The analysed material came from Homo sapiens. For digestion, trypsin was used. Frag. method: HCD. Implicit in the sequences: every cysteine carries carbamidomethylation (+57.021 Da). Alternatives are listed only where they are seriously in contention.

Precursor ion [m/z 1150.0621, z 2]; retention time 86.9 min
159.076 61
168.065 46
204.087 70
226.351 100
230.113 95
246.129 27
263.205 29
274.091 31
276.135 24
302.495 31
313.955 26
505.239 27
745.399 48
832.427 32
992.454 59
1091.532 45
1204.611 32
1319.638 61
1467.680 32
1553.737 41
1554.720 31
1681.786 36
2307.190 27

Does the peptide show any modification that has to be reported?
No.

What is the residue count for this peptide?
The peptide is 20 residues long.

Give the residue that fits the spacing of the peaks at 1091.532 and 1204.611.
The difference is 113.079, which corresponds to leucine or isoleucine (L/I), residue mass 113.084.

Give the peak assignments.
745.399 is y6+ | 832.427 is y7+ +S | 992.454 is y8+ +C | 1091.532 is y9+ +V | 1204.611 is y10+ +I | 1319.638 is y11+ +D | 1553.737 is y13+ +SF | 1681.786 is y14+ +Q | 159.076 is b2+ +SA | 230.113 is b3+ +A | 505.239 is b5+ +FQ | 1467.680 is b13+ | 1554.720 is b14+ +S | 276.135 is int FQ

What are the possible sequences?
SAAFQIQSFDIVCSPVWTSR
ID confidence: 99%

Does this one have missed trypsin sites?
Count: 0.

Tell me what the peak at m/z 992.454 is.
The signal at m/z 992.454 corresponds to y8+, namely the last 8 residues (CSPVWTSR), charge 1+.

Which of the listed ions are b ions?
b2, b3, b5, b13 and b14.